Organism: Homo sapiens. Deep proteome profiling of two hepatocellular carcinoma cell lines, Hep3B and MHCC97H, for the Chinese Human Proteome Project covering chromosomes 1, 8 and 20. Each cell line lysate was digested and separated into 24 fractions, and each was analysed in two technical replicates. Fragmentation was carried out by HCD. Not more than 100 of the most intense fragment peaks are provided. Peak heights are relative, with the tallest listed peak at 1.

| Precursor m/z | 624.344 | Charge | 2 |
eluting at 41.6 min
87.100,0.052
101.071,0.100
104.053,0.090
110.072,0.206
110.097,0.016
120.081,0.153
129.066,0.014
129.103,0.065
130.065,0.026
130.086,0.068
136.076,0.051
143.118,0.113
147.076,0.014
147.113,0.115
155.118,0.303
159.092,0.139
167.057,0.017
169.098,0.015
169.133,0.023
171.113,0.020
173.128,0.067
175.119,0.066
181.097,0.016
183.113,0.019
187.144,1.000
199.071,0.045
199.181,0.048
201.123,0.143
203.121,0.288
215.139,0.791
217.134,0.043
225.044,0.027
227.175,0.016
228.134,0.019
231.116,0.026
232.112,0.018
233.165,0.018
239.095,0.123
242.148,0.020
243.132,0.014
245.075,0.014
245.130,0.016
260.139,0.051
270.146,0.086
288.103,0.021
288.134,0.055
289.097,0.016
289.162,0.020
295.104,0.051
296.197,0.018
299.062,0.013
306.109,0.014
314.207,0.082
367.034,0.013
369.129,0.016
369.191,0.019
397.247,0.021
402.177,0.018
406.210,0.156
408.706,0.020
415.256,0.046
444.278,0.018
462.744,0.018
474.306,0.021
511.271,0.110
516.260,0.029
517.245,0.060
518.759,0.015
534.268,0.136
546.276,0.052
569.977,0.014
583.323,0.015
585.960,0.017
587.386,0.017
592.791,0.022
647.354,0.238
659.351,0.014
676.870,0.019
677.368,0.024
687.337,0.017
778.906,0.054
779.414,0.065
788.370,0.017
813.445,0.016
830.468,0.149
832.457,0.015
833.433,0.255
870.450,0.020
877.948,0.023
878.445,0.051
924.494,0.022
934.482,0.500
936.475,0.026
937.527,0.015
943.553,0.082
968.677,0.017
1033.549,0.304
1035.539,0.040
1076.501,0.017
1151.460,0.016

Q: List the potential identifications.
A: TLVTWLQC[Carbamidomethyl]VK
Posterior probability: 0.99
Alternatives: none in contention

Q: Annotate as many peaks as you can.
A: [(147.113, "y1+"), (406.210, "y3+"), (534.268, "y4+"), (647.354, "y5+"), (833.433, "y6+"), (934.482, "y7+"), (1033.549, "y8+"), (215.139, "b2+"), (314.207, "b3+"), (415.256, "b4+"), (129.103, "y1-H2O+"), (130.086, "y1-NH3+"), (516.260, "y4-H2O+"), (517.245, "y4-NH3+"), (408.706, "y6-NH3++"), (296.197, "b3-H2O+"), (397.247, "b4-H2O+"), (583.323, "b5-H2O+"), (187.144, "a2+"), (173.128, "internal-VT-CO"), (183.113, "internal-VT-H2O"), (201.123, "internal-VT"), (242.148, "internal-LQ"), (260.139, "internal-TW-CO"), (288.134, "internal-TW"), (289.097, "internal-QC[Carbamidomethyl]"), (101.071, "Q immonium"), (159.092, "W immonium")]

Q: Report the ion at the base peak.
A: m/z 187.144 is a2+: the first 2 residues (TL), charge 1+, minus CO.

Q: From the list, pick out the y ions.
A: y1, y3, y4, y5, y6, y7 and y8.

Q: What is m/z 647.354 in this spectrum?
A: m/z 647.354 is assigned as y5+, that is, the last 5 residues (LQCVK), charge 1+.

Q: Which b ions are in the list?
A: b2, b3 and b4.